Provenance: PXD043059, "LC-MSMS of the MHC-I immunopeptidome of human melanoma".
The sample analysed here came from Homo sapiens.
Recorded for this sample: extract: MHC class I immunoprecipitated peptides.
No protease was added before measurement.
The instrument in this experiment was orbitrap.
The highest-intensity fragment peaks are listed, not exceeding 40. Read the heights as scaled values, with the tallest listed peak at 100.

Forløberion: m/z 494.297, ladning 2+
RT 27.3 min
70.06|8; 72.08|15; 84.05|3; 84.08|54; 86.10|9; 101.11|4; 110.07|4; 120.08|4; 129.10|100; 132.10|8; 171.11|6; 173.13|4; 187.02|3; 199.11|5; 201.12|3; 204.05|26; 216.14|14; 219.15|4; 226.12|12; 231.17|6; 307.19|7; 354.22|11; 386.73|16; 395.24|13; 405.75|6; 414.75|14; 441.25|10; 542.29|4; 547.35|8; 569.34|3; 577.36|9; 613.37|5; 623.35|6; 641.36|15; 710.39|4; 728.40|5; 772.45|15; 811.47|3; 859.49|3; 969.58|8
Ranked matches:
  KSPQKSTVL, probability 0.99
Molecular formula: C43H78N12O14; Explained intensity: 46%; Bond coverage: 6 of 8; Protein match: ATP-dependent RNA helicase DDX18 (DDX18, Q9NVP1); Protein positions: 85-93; Precursor neutral mass: 986.579 Da
Ions assigned: imm K-NH3 = 84.08, y7²⁺ = 386.73, imm V = 72.08, internal PQKSTV = 641.36, y7 = 772.45, b2 = 216.14, internal PQK = 354.22, b4 = 441.25, imm L/I = 86.10, y1 = 132.10, y5 = 547.35, imm P = 70.06, y2 = 231.17, b2-NH3 = 199.11, a1 = 101.11, internal PQKST = 542.29, y8 = 859.49, b5 = 569.34, imm Q-NH3 = 84.05